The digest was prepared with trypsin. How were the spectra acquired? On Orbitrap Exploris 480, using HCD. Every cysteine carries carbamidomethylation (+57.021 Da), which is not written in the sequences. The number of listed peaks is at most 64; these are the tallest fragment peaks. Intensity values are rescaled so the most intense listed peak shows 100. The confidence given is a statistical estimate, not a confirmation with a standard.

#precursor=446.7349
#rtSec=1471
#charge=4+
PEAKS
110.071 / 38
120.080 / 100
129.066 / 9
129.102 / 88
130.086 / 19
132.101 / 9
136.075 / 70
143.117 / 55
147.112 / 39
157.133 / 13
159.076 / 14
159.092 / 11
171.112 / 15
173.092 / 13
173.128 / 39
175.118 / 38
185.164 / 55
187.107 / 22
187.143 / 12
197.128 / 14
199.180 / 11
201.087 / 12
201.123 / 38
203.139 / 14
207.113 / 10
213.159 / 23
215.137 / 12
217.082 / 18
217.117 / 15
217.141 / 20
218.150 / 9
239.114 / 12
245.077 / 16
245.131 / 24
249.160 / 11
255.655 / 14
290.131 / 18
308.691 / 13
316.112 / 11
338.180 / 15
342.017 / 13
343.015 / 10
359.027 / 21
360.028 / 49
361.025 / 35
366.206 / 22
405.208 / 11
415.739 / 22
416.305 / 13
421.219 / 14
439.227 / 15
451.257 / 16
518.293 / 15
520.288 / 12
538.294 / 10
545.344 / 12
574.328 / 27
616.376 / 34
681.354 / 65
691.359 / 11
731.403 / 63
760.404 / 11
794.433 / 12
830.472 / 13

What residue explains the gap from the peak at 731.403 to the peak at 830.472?
The gap amounts to 99.069; the matching residue is valine (V) at residue mass 99.068.

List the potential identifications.
1. TVHTVTDEAVDAELKR, probability 99%

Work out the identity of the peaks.
731.403 = y6+; 173.128 = a2+; 110.071 = immonium H; 175.118 = y1+; 201.123 = b2+; 616.376 = y5+; 415.739 = y7++; 366.206 = y6++; 451.257 = y8++; 439.227 = b4+; 338.180 = b3+; 421.219 = b4-H2O+; 308.691 = y5++; 830.472 = y7+; 520.288 = b5-H2O+; 545.344 = y4+; 316.112 = DEA internal; 538.294 = b5+

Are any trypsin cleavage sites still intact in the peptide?
Count: 1. Location: after K15.

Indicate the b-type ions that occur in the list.
b2, b3, b4 and b5.

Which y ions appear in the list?
y1, y4, y5, y6, y7 and y8.